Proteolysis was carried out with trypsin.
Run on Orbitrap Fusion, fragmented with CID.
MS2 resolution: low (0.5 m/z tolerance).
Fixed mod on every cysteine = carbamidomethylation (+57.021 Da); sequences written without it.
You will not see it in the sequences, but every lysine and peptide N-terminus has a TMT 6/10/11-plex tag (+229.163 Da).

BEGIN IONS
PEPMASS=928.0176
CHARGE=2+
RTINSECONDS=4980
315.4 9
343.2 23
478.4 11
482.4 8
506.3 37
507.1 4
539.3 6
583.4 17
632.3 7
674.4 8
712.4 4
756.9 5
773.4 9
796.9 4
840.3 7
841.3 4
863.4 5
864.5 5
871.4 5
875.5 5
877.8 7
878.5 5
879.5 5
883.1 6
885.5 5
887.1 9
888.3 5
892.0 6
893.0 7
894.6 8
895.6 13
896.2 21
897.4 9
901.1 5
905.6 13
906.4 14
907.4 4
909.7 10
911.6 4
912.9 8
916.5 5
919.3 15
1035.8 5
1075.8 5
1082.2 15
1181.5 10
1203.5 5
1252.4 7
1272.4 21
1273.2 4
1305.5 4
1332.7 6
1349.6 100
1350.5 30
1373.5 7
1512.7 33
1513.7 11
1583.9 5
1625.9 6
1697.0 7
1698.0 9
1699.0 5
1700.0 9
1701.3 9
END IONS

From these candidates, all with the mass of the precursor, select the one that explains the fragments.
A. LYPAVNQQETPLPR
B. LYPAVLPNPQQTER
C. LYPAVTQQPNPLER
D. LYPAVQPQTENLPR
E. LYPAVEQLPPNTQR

Result: A, LYPAVNQQETPLPR.

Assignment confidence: very high
Marked peaks: y(4) 482.4 | y(5) 583.4 | y(6) 712.4 | y(7) 840.3 | y(9) 1082.2 | y(10) 1181.5 | y(11) 1252.4 | y(12) 1349.6 | y(13) 1512.7 | y(13)(2+) 756.9 | b(1) 343.2 | b(2) 506.3 | b(4) 674.4 | b(5) 773.4 | b(6) 887.1 | b(9) 1272.4 | b(10) 1373.5 | b(12) 1583.9 | y(12)-17 1332.7 | a(1) 315.4 | a(2) 478.4 | b(2) 13C 507.1 | y(7) 13C 841.3 | b(6) 13C 888.3 | b(9) 13C 1273.2 | y(12) 13C 1350.5 | y(13) 13C 1513.7